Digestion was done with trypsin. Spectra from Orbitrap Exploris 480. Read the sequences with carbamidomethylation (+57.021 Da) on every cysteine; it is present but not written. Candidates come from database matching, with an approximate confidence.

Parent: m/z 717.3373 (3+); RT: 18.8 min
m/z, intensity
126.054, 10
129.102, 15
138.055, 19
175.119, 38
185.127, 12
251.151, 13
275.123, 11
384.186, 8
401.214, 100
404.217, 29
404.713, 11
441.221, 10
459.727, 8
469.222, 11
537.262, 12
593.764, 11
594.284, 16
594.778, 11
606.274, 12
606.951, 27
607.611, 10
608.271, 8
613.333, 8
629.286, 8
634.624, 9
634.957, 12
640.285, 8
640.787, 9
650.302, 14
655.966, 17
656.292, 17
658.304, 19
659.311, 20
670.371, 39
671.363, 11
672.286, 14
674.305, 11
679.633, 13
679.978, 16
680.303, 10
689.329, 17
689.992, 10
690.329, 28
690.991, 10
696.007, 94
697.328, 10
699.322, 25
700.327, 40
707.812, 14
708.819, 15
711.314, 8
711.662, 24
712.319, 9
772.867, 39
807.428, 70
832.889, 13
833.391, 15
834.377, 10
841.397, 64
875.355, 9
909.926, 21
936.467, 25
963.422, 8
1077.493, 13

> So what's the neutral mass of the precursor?
2148.990 Da, from (m/z − 1.00728) × 3.

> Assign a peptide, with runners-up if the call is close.
LAM(+15.99)HHIDENHEHGYKFR
Est. probability: 99%

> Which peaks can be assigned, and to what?
y1 175.119, b2 185.127, int HI 251.151, int HH 275.123, y6²⁺ 404.217, y7-H2O²⁺ 459.727, b4 469.222, y8²⁺ 537.262, y9²⁺ 594.284, b5 606.274, y14³⁺ 606.951, y4 613.333, y10-NH3²⁺ 650.302, y15³⁺ 655.966, y5 670.371, b11²⁺ 672.286, prec-CH4SO³⁺ 696.007, y11-NH3²⁺ 707.812, prec-NH3³⁺ 711.662, y12²⁺ 772.867, y6 807.428, y13-NH3²⁺ 832.889, y13-NH3²⁺+i 833.391, b7 834.377, y13²⁺ 841.397, y14²⁺ 909.926, y7 936.467, b8 963.422, b9 1077.493